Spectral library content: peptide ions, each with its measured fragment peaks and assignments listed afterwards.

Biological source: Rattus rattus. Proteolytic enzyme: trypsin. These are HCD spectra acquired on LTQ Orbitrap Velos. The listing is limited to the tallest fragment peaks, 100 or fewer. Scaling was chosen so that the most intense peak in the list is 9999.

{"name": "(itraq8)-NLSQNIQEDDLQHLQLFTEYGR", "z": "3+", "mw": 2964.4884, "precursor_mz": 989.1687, "productMz": [101.071, 110.071, 112.087, 131.117, 136.076, 141.094, 143.100, 145.102, 147.110, 158.093, 161.110, 163.112, 172.108, 175.119, 176.083, 181.061, 183.112, 198.088, 200.139, 201.123, 201.184, 203.183, 205.191, 211.107, 215.114, 216.098, 219.193, 220.119, 221.103, 223.156, 228.135, 231.113, 232.140, 241.082, 242.150, 243.108, 248.115, 249.099, 251.150, 258.108, 301.184, 305.208, 313.116, 322.238, 330.140, 339.162, 342.094, 355.125, 356.106, 356.193, 360.104, 361.197, 362.176, 365.210, 378.178, 379.208, 391.256, 395.203, 418.248, 419.253, 420.261, 429.087, 431.235, 443.227, 444.930, 445.120, 455.230, 470.151, 471.134, 473.240, 487.779, 490.240, 504.341, 524.244, 532.336, 545.303, 581.269, 601.357, 619.371, 625.294, 636.393, 719.432, 729.414, 747.427, 754.350, 772.364, 833.479, 844.446, 861.470, 863.461, 885.444, 946.562, 974.554, 995.489, 996.477, 997.498, 1013.505, 1126.592, 1263.652, 1517.110], "I": [1742, 9999, 427, 556, 1223, 620, 368, 515, 716, 1334, 484, 324, 353, 1992, 314, 389, 349, 388, 1454, 642, 1622, 947, 403, 350, 1273, 1369, 681, 683, 1200, 1947, 710, 644, 851, 635, 1649, 800, 598, 1791, 1860, 507, 445, 409, 527, 316, 1011, 328, 506, 357, 452, 654, 338, 1683, 380, 325, 1224, 1073, 495, 3469, 330, 9071, 757, 514, 592, 457, 3828, 1765, 338, 1061, 555, 352, 590, 473, 2295, 842, 3596, 318, 357, 1451, 2007, 1871, 405, 341, 954, 2098, 318, 2071, 323, 759, 4858, 375, 2046, 406, 1461, 780, 1350, 583, 2988, 2398, 1039, 375], "ion": ["imm. Q", "imm. H", "imm. R-17", "", "imm. Y", "", "", "", "", "y1-17", "", "", "", "y1", "", "", "internal LS-18", "internal SQ-18", "internal NI-28", "internal LS", "", "", "", "", "y2-17", "internal SQ", "", "", "", "internal HL-28", "internal NI", "", "y2", "", "internal IQ", "internal QN", "", "", "internal HL", "internal QE", "", "intact tag", "", "", "internal SQN", "", "internal EDD-18", "", "", "internal QNI", "internal EDD", "", "", "", "y3-17", "internal LQH", "a1", "y3", "", "b1", "b1 isotope", "", "", "y7^2", "", "", "", "", "", "", "", "", "a2", "y4", "b2", "", "", "b3-18", "b3", "y5", "", "a4", "b4-18", "b4", "y6-18", "y6", "a5", "b5-17", "b5", "", "y7", "a6", "b6", "y8-18", "y16^2", "", "y8", "y9", "y10", ""]}
Confidence: 0.99